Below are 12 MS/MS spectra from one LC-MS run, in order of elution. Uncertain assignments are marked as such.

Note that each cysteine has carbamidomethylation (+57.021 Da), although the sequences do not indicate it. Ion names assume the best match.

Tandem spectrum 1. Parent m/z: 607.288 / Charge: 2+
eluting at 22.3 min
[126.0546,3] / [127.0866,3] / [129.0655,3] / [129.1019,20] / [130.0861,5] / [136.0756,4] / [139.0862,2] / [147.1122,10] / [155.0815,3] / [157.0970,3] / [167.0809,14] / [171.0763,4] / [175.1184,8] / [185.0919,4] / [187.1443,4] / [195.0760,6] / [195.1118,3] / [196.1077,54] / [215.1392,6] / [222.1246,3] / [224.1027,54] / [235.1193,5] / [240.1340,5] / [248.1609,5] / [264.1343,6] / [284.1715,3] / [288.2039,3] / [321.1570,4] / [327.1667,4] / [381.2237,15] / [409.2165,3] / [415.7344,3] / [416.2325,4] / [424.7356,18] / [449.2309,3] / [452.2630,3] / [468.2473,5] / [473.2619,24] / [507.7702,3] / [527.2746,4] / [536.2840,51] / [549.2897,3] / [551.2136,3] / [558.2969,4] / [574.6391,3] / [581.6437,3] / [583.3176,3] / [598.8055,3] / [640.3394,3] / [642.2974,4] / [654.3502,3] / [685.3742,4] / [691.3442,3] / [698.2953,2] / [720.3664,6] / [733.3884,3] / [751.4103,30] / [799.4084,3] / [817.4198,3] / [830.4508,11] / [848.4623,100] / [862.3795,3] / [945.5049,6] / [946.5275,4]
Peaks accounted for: {"y1": 147.11, "y2": 284.17, "y3": 381.22, "y4": 452.26, "y6": 654.35, "y7": 751.41, "y8": 848.46, "y8(2+)": 424.74, "y9": 945.50, "y9(2+)": 473.26, "y1-H2O": 129.10, "y1-NH3": 130.09, "y5-NH3": 536.28, "y8-H2O": 830.45, "y8-H2O(2+)": 415.73, "y10-H3PO4(2+)": 507.77, "b2-H3PO4": 171.08, "precursor-H3PO4(2+)": 558.30, "PP internal": 195.11, "PH internal": 235.12, "PPTTA internal": 468.25}
Interpretation: TS(+79.97)PPPTTAPHK - 95%
Molecular formula: C50H81N14O19P
Protein match: Alpha-adducin (Add1, Q9QYC0)

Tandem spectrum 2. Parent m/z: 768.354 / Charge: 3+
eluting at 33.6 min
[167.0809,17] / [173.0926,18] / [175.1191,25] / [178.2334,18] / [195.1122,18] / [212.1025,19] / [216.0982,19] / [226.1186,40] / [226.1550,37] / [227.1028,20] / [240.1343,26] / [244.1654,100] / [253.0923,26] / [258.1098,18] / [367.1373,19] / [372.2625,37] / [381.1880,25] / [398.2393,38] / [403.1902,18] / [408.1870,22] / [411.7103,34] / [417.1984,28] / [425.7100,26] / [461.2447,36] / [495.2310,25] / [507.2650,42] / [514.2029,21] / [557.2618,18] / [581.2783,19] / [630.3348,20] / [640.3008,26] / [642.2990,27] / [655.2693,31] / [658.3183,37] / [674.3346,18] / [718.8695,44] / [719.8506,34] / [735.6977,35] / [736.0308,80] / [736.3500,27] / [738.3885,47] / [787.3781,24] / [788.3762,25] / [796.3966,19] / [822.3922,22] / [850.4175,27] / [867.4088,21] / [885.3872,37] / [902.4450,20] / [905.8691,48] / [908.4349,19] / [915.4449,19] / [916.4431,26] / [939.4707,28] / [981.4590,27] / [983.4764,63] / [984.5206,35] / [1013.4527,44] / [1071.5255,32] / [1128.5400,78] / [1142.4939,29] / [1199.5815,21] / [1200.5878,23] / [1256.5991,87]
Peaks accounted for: {"y2": 244.17, "y3": 372.26, "y7": 738.39, "y10": 1071.53, "y11": 1128.54, "y12": 1199.58, "y13": 1256.60, "b2": 195.11, "y2-H2O": 226.16, "b5-H3PO4": 408.19, "b9-H3PO4(2+)": 425.71, "b21-H3PO4(2+)": 981.46, "precursor-H3PO4(3+)": 735.70, "GGHD internal": 367.14, "HDK internal": 381.19, "precursor-H3PO4(3+) isotope": 736.03, "y12 isotope": 1200.59}
Interpretation: PPS(+79.97)GSKDQAVGAGGEFGGHDKPK - 65%; alternatively PPSGS(+79.97)KDQAVGAGGEFGGHDKPK - 25%
Localization is not certain.
Protein match: Vesicular inhibitory amino acid transporter (Slc32a1, O35633)

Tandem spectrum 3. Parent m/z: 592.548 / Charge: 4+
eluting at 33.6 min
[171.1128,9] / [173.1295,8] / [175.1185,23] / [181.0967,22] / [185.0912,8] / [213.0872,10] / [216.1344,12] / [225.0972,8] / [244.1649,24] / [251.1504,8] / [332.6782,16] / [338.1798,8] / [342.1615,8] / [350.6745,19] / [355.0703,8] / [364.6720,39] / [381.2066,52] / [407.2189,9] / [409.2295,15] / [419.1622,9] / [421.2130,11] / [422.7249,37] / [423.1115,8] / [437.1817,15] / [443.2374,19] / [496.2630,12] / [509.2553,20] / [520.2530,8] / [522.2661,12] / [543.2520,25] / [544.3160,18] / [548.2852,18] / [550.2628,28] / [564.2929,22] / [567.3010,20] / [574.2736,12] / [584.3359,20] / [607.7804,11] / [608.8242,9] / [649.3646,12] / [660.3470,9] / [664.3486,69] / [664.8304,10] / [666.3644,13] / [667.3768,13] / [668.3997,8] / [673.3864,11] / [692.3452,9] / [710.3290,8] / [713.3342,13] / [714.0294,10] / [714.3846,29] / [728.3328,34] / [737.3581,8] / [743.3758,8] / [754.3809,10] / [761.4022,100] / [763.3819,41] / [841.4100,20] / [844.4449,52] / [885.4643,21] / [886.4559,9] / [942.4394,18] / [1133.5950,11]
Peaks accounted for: {"y1": 175.12, "y3": 409.23, "y4": 496.26, "y5": 567.30, "y6": 664.35, "y6(2+)": 332.68, "y7": 761.40, "y7(2+)": 381.21, "y11(2+)": 607.78, "y14(2+)": 763.38, "y14(3+)": 509.26, "y19(3+)": 692.35, "b6": 728.33, "b6(2+)": 364.67, "b7": 841.41, "b7(2+)": 421.21, "y5-NH3": 550.26, "y8-H3PO4": 844.44, "y8-H3PO4(2+)": 422.72, "y14-H3PO4(2+)": 714.38, "y14-H2O(2+)": 754.38, "b6-H2O": 710.33, "LG internal": 171.11, "SP internal": 185.09, "PD internal": 213.09, "SK internal": 216.13, "SH internal": 225.10, "HL internal": 251.15, "SHL internal": 338.18, "PTLGSK internal": 584.34}
Interpretation: KYPDSHLPTLGSKT(+79.97)PPASPHR with an M+1 precursor - 95%
Molecular formula: C102H161N30O33P

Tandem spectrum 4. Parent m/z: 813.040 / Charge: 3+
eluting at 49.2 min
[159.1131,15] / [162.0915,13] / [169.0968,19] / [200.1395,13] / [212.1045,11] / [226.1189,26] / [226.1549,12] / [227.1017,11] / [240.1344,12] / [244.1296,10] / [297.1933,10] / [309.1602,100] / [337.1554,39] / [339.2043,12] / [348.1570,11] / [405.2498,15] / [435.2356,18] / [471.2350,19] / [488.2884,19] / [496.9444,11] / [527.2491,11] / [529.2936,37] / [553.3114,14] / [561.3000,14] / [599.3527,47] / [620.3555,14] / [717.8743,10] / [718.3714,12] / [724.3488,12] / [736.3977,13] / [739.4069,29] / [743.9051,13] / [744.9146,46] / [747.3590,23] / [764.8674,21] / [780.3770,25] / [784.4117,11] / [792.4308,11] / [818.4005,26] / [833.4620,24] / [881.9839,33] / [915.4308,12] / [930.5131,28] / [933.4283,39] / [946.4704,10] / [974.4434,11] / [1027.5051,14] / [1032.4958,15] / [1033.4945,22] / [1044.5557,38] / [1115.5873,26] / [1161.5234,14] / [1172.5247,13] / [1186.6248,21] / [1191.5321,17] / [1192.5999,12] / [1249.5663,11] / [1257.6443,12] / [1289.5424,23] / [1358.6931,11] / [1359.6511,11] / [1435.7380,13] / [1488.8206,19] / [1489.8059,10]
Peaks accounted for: {"y5": 561.30, "y7": 747.36, "y8": 818.40, "y9": 933.43, "y10": 1032.50, "b5-H3PO4": 471.24, "y10 isotope": 1033.49}
Interpretation: SARSS(+79.97)PPPLSGASEVDAGELGSER with an M+1 precursor - 35%; alternatively S(+79.97)ARSSPPPLSGASEVDAGELGSER with an M+1 precursor - 25%; alternatively SARSSPPPLS(+79.97)GASEVDAGELGSER with an M+1 precursor - 10%; alternatively SARS(+79.97)SPPPLSGASEVDAGELGSER with an M+1 precursor - 10%; alternatively other - 20%
Localization is not certain.
Protein match: Protein C-mannosyl-transferase DPY19L1 (Dpy19l1, A6X919)

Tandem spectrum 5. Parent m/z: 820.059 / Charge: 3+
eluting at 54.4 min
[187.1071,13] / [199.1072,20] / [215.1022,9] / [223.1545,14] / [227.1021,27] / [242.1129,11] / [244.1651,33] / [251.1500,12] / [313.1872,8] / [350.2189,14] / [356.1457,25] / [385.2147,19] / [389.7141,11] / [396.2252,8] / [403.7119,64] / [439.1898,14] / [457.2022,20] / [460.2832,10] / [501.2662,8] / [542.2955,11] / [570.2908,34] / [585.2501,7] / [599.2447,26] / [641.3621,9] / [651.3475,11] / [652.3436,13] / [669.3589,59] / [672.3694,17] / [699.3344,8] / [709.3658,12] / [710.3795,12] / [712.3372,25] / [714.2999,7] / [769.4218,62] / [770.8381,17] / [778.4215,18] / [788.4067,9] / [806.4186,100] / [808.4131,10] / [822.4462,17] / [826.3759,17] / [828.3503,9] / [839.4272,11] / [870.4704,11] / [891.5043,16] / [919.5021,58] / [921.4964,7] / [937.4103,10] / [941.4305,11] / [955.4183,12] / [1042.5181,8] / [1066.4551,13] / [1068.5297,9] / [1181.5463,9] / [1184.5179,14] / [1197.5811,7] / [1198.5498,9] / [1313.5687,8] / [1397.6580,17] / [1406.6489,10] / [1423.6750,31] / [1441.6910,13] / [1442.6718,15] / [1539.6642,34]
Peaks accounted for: {"y2": 244.17, "y5": 599.24, "y6": 712.34, "y7": 826.38, "y8": 955.42, "y10": 1184.52, "y11": 1313.57, "y13": 1539.66, "b3": 242.11, "b5": 457.20, "b6": 570.29, "b7": 669.36, "b8": 806.42, "b8(2+)": 403.71, "b9": 919.50, "y3-H3PO4": 313.19, "y5-H3PO4": 501.27, "y8-H2O": 937.41, "y9-NH3": 1066.46, "y13-H3PO4": 1441.69, "b5-H2O": 439.19, "b7-H2O": 651.35, "b8-H2O": 788.41, "a6": 542.30, "a7": 641.36, "a8": 778.42, "a9": 891.50, "PE-CO internal": 199.11, "HI-CO internal": 223.15, "PE internal": 227.10, "HI internal": 251.15, "LVH internal": 350.22, "PEE internal": 356.15, "PEETQ internal": 585.25, "PEETQE internal": 714.30}
Interpretation: PGSSQLVHIPEETQENISTS(+79.97)PK - 90%
Molecular formula: C101H165N28O41P
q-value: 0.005
Protein match: Phospholipid phosphatase-related protein type 4 (Plppr4, Q7TME0)

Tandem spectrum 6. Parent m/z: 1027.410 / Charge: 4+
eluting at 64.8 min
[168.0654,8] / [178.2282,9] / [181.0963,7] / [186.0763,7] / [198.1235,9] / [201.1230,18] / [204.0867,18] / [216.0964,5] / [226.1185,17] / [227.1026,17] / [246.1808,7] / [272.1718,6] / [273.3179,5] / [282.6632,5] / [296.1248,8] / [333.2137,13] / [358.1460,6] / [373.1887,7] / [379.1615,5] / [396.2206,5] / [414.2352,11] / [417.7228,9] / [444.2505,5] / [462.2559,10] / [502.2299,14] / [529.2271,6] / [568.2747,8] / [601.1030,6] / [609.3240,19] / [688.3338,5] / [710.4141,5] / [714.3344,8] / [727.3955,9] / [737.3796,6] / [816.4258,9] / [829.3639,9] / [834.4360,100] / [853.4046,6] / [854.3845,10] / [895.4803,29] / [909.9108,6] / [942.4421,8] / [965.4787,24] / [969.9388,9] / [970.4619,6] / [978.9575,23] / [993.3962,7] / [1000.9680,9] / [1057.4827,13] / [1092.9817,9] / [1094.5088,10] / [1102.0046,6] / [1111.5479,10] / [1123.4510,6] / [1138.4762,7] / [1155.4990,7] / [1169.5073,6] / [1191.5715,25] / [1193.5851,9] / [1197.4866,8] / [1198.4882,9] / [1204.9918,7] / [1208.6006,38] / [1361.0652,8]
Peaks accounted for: {"y2": 246.18, "y3": 333.21, "y4": 462.26, "y5": 609.32, "y6": 737.38, "y7": 834.44, "y7(2+)": 417.72, "y8": 965.48, "y9": 1094.51, "y10": 1191.57, "b4": 414.24, "b9": 942.44, "b10": 1057.48, "y4-H2O": 444.25, "y7-H2O": 816.43, "b4-H2O": 396.22, "b11-NH3": 1169.51, "b23-H3PO4(2+)": 1155.50, "a2": 201.12, "PQ-CO internal": 198.12, "SQ internal": 216.10, "PQ internal": 226.12, "PE internal": 227.10, "PEM internal": 358.15, "PQF internal": 373.19, "PQFE internal": 502.23, "PSSQE internal": 529.23, "PQFESV internal": 688.33}
Interpretation: DLKGPSSQEDESGGLEDS(+79.97)PDRGACS(+79.97)T(+79.97)PEMPQFESVK - 40%; alternatively DLKGPSSQEDES(+79.97)GGLEDS(+79.97)PDRGACST(+79.97)PEMPQFESVK - 15%; alternatively DLKGPSSQEDES(+79.97)GGLEDSPDRGACS(+79.97)T(+79.97)PEMPQFESVK - 15%; alternatively DLKGPSSQEDES(+79.97)GGLEDS(+79.97)PDRGACS(+79.97)TPEMPQFESVK - 10%; alternatively other - 20%
Localization is not certain.
Protein match: Band 4.1-like protein 1 (Epb41l1, Q9Z2H5)

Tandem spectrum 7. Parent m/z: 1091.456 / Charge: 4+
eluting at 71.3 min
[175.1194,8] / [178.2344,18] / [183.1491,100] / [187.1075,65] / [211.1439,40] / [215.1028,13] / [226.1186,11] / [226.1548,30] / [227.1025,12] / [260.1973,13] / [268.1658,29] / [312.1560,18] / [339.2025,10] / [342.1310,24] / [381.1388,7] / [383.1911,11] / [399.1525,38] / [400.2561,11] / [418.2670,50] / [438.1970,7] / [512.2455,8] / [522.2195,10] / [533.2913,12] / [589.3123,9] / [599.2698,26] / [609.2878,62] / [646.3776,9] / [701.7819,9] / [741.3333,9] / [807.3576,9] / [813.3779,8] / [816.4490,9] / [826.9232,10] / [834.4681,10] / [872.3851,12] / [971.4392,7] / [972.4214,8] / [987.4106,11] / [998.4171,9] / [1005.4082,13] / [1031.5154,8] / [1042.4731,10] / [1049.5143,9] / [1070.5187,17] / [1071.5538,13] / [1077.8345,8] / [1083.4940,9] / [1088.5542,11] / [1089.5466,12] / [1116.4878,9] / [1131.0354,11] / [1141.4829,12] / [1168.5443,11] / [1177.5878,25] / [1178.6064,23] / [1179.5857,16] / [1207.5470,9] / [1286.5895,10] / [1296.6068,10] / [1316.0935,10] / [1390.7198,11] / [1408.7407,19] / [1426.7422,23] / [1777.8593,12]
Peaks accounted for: {"y2": 260.20, "y4": 418.27, "y5": 533.29, "y6": 646.38, "y7": 813.38, "y15(2+)": 826.92, "b2": 215.10, "b3": 312.16, "y4-H2O": 400.26, "y8-H3PO4": 816.45, "y11-H3PO4": 1088.55, "b10-NH3": 1031.52, "a2": 187.11, "PLG internal": 268.17, "PLQ internal": 339.20, "PED internal": 342.13, "GPED internal": 399.15, "PKEED internal": 599.27, "PLGPED internal": 609.29}
Interpretation: DVPLGPEDPKEEDGS(+79.97)FDYS(+79.97)DEDNKPLQGSQTS(+79.97)LDGTIK - 35%; alternatively DVPLGPEDPKEEDGS(+79.97)FDY(+79.97)SDEDNKPLQGSQTS(+79.97)LDGTIK - 15%; alternatively DVPLGPEDPKEEDGSFDY(+79.97)S(+79.97)DEDNKPLQGSQTS(+79.97)LDGTIK - 15%; alternatively other - 35%
Localization is not certain.

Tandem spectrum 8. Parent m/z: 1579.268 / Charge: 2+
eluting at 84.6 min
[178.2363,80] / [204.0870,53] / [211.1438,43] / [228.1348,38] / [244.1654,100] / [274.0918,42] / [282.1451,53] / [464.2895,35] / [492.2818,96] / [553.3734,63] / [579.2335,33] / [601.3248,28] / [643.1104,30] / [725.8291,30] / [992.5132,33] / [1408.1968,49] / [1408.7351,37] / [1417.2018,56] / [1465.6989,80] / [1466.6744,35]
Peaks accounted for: {"y2": 244.17, "y5": 553.37, "y12": 1466.67, "b2": 228.13, "PPS internal": 282.15, "PPSPL internal": 492.28}
Interpretation: VQPPSPLPSSIDSNSSPEEAT(+79.97)QFQPIVPK with an M+1 precursor - 25%; alternatively VQPPS(+79.97)PLPSSIDSNSSPEEATQFQPIVPK with an M+1 precursor - 15%; alternatively VQPPSPLPSSIDSNSS(+79.97)PEEATQFQPIVPK with an M+1 precursor - 10%; alternatively other - 50%
Localization is not certain.

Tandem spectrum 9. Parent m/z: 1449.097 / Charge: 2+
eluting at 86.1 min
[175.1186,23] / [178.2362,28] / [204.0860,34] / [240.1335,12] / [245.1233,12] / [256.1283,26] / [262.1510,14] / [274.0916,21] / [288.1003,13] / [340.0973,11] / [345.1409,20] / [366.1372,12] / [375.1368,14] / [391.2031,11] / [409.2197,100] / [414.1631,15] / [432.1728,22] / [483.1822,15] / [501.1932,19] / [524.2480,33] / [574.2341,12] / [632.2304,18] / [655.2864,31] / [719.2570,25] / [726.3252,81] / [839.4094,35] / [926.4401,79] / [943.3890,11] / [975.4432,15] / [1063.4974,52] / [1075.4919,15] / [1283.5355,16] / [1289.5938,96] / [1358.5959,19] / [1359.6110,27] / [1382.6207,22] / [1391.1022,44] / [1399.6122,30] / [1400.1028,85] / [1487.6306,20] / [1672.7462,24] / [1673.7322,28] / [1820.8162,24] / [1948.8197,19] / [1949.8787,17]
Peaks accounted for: {"y1": 175.12, "y2": 262.15, "y3": 409.22, "y4": 524.25, "y5": 655.29, "y6": 726.33, "y7": 839.41, "y8": 926.44, "y9": 1063.50, "y11": 1289.59, "b3": 345.14, "b4": 432.17, "y2-NH3": 245.12, "y15-H3PO4": 1672.75, "b4-H2O": 414.16, "b5-H2O": 501.19, "b6-H2O": 632.23, "precursor-H3PO4(2+)": 1399.61, "precursor-H3PO4(2+) isotope": 1400.10}
Interpretation: SEQSSMSIEFGQES(+79.97)PEHSLAMDFSR with an M+1 precursor - 99%
Molecular formula: C117H179N32O48PS2
Protein match: Microtubule-associated protein 1B (Map1b, P14873)

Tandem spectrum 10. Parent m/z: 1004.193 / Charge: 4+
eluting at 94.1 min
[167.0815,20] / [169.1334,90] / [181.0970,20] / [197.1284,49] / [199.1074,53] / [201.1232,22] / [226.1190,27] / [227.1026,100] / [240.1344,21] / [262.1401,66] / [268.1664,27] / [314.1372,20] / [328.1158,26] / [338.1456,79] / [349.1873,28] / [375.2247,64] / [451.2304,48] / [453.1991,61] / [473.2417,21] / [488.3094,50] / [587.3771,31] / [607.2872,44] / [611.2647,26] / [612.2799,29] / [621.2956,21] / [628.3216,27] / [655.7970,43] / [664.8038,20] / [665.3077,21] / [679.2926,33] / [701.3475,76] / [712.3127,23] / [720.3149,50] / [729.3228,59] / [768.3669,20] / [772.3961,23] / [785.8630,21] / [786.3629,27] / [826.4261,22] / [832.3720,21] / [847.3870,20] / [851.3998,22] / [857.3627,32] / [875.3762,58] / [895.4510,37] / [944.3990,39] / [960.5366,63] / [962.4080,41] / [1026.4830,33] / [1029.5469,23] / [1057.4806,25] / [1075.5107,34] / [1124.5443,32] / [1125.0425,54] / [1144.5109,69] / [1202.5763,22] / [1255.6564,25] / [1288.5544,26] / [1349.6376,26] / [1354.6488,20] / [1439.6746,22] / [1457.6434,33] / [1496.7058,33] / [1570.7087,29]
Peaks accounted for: {"y2": 262.14, "y3": 375.22, "y4": 488.31, "y5": 587.38, "y8": 960.54, "b3": 338.15, "b4": 451.23, "b4(2+)": 226.12, "b5": 611.26, "b6": 712.31, "b7": 875.38, "b8": 962.41, "y11-H3PO4": 1255.66, "y18-H3PO4(2+)": 1026.48, "y20-H3PO4(2+)": 1124.54, "b7-H2O": 857.36, "b8-H2O": 944.40, "b9-H2O": 1057.48, "b10-H3PO4": 1144.51, "b12-H3PO4(2+)": 664.80, "b13-H3PO4": 1457.64, "b13-H3PO4(2+)": 729.32, "b14-H3PO4": 1570.71, "b14-H3PO4(2+)": 785.86, "PV-CO internal": 169.13, "PV internal": 197.13, "PE-CO internal": 199.11, "SL internal": 201.12, "PE internal": 227.10, "PVA internal": 268.17, "PSE internal": 314.14, "PFEV internal": 473.24, "b12-H3PO4(2+) isotope": 665.31, "b14-H3PO4(2+) isotope": 786.36, "y20-H3PO4(2+) isotope": 1125.04}
Interpretation: AEHICTYSLS(+79.97)PSELPVASVEKDS(+79.97)PES(+79.97)PFEVIIDK - 65%; alternatively AEHICTYSLS(+79.97)PSELPVAS(+79.97)VEKDSPES(+79.97)PFEVIIDK - 25%
Localization is not certain.
Protein match: Reticulon-3 (Rtn3, Q9ES97)

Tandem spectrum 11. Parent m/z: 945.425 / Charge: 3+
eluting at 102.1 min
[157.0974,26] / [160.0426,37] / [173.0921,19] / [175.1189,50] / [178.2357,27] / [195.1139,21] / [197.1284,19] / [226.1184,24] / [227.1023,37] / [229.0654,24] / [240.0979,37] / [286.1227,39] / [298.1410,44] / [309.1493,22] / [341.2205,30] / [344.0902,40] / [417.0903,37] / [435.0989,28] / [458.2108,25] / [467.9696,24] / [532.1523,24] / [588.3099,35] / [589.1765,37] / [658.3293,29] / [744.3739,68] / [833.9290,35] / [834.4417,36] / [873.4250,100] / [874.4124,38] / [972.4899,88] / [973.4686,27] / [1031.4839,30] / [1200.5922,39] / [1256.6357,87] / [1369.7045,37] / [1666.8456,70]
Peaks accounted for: {"y1": 175.12, "y6": 744.37, "y7": 873.43, "y8": 972.49, "y11": 1256.64, "y12": 1369.70, "y15": 1666.85, "y15(2+)": 833.93, "y22(2+)": 1200.59, "b1": 160.04, "b3": 435.10, "b4": 532.15, "b5": 589.18, "b3-H2O": 417.09, "TA internal": 173.09, "EP internal": 227.10, "PGM internal": 286.12, "PEA internal": 298.14}
Interpretation: (+27.99)-MCDPGMTAFEPEALGNLVEGLDFHR - 40%; alternatively other - 60%

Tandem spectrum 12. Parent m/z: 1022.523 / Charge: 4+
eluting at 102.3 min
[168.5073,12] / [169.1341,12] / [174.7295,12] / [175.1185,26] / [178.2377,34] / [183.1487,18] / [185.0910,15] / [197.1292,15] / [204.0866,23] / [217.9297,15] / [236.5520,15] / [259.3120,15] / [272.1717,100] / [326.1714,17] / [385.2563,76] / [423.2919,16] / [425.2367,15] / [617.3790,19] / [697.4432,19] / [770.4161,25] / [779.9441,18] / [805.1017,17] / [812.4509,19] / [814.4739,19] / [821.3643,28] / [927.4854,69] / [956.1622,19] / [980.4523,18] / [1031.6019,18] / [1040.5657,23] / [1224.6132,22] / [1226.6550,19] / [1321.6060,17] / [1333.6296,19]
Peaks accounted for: {"y1": 175.12, "y2": 272.17, "y3": 385.26, "y6": 697.44, "y7": 812.45, "y8": 927.49, "y9": 1040.57, "y11-H3PO4": 1224.61, "y17-NH3(2+)": 980.45, "PV-CO internal": 169.13, "PV internal": 197.13, "LPD internal": 326.17, "PDIV internal": 425.24}
Interpretation: SAPVLIHTSKPFLPDIVLT(+79.97)PLSDELS(+79.97)DIDDAQILPR with an M+1 precursor - 15%; alternatively S(+79.97)APVLIHTSKPFLPDIVLTPLSDELS(+79.97)DIDDAQILPR with an M+1 precursor - 10%; alternatively SAPVLIHTS(+79.97)KPFLPDIVLTPLSDELS(+79.97)DIDDAQILPR with an M+1 precursor - 5%; alternatively other - 70%
Localization is not certain.

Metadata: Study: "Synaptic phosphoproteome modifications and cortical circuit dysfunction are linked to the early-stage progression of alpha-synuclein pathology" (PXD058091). Sample from Mus musculus. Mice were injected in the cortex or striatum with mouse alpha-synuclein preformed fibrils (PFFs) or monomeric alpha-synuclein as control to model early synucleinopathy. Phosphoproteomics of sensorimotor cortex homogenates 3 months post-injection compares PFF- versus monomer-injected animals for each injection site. Enzyme used for proteolysis: trypsin. Instrument: Orbitrap Fusion Lumos; fragmentation: HCD.